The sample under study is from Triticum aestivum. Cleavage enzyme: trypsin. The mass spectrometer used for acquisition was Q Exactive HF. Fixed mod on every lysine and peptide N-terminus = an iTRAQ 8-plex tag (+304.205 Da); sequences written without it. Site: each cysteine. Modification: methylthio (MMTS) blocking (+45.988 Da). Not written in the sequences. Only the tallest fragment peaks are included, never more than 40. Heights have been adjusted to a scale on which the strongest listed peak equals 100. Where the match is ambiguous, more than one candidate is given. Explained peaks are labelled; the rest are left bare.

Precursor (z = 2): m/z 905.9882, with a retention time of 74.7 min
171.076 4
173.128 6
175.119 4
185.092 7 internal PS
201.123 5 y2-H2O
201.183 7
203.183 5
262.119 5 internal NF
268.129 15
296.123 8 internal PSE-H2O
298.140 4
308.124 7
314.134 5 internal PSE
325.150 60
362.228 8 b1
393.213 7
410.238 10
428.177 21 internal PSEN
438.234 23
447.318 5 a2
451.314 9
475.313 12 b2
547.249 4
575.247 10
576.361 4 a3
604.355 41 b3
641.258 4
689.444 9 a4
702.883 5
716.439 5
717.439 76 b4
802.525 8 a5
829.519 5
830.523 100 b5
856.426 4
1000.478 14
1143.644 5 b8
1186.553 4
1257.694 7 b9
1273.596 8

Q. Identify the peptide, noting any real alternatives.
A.
* GLELIPSENFTSLS	confident, 99%

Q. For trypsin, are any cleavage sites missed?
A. No.

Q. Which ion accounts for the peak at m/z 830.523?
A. m/z 830.523 is assigned as b5, that is, the first 5 residues (GLELI), charge 1+.